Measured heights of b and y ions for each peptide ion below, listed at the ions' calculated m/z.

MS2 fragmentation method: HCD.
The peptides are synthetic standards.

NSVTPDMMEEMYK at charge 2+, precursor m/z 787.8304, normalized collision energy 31
• 147.11/452 [y(1)]
• 202.08/945 [b(2)]
• 301.15/771 [b(3)]
• 310.18/149 [y(2)]
• 402.20/483 [b(4)]
• 441.22/134 [y(3)]
• 499.25/4 [b(5)]
• 570.26/170 [y(4)]
• 587.23/225 [y(9)++]
• 614.28/8 [b(6)]
• 637.76/45 [y(10)++]
• 687.29/4 [y(11)++]
• 699.30/180 [y(5)]
• 830.34/147 [y(6)]
• 961.38/200 [y(7)]
• 1076.41/120 [y(8)]
• 1173.46/999 [y(9)]
• 1274.51/390 [y(10)]
• 1373.58/65 [y(11)]

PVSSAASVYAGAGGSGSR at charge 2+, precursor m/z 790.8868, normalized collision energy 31
• 175.12/131 [y(1)]
• 197.13/476 [b(2)]
• 262.15/33 [y(2)]
• 284.16/370 [b(3)]
• 319.17/23 [y(3)]
• 371.19/190 [b(4)]
• 406.20/56 [y(4)]
• 442.23/146 [b(5)]
• 463.23/51 [y(5)]
• 513.27/201 [b(6)]
• 520.25/117 [y(6)]
• 591.28/65 [y(7)]
• 600.30/135 [b(7)]
• 648.31/533 [y(8)]
• 649.31/82 [y(15)++]
• 719.34/424 [y(9)]
• 742.36/7 [y(17)++]
• 862.43/36 [b(9)]
• 882.41/999 [y(10)]
• 933.47/36 [b(10)]
• 981.47/238 [y(11)]
• 990.49/12 [b(11)]
• 1068.51/789 [y(12)]
• 1139.54/568 [y(13)]
• 1210.58/166 [y(14)]
• 1297.61/167 [y(15)]
• 1384.65/556 [y(16)]
• 1483.71/24 [y(17)]

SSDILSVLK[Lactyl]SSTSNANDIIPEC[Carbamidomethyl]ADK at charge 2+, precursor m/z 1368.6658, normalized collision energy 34
• 147.11/177 [y(1)]
• 262.14/340 [y(2)]
• 290.10/958 [b(3)]
• 333.18/299 [y(3)]
• 403.18/999 [b(4)]
• 516.27/506 [b(5)]
• 603.30/295 [b(6)]
• 702.37/420 [b(7)]
• 815.45/396 [b(8)]

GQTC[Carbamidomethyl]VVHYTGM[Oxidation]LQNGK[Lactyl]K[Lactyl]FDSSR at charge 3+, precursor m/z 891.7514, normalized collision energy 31
• 175.12/999 [y(1)]
• 186.09/775 [b(2)]
• 262.15/279 [y(2)]
• 287.14/326 [b(3)]
• 349.18/983 [y(3)]
• 464.21/916 [y(4)]
• 506.26/157 [y(7)++]
• 552.25/138 [b(10)++]
• 611.28/742 [y(5)]
• 645.30/44 [b(6)]
• 811.39/851 [y(6)]
• 1011.51/250 [y(7)]
• 1014.98/25 [y(16)++]
• 1068.53/633 [y(8)]
• 1103.49/34 [b(10)]
• 1182.57/47 [y(9)]
• 1194.06/99 [y(19)++]
• 1250.07/43 [b(21)++]
• 1310.63/25 [y(10)]